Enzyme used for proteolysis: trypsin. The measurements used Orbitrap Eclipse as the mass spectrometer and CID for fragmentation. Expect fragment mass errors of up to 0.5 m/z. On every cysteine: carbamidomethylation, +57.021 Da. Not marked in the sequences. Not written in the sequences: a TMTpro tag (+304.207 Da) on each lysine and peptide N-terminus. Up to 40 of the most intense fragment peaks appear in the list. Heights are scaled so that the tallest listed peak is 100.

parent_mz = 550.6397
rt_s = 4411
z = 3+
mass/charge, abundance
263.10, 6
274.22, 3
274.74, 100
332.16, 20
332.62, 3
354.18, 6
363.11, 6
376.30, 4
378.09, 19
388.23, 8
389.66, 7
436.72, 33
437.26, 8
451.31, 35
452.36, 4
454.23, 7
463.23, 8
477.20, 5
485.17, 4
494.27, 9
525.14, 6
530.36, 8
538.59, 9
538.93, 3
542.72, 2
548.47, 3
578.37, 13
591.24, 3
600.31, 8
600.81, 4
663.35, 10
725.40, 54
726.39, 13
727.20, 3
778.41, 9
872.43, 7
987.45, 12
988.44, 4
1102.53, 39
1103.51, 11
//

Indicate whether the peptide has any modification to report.
No modification to report.

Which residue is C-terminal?
K, lysine.

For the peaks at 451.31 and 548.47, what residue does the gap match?
Gap 97.16: proline (P), residue mass 97.05.

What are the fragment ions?
451.31 y1, 548.47 y2, 274.74 y2 2+, 663.35 y3, 332.16 y3 2+, 778.41 y4, 389.66 y4 2+, 463.23 y5 2+, 376.30 b1, 477.20 b2, 578.37 b3, 725.40 b4, 363.11 b4 2+, 872.43 b5, 436.72 b5 2+, 987.45 b6, 494.27 b6 2+, 1102.53 b7, 600.31 b8 2+, 530.36 y2-H2O, 454.23 y5-H2O 2+, 354.18 b4-H2O 2+, 485.17 b6-H2O 2+, 542.72 b7-H2O 2+, 591.24 b8-H2O 2+, 452.36 y1 13C, 726.39 b4 13C, 988.44 b6 13C, 1103.51 b7 13C

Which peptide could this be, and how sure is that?
ATTFFDDPK - very strong

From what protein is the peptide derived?
Pyridoxal 5'-phosphate synthase subunit PdxS (pdxS, A0A291Q494), residues 264 to 272.

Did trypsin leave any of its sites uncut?
None.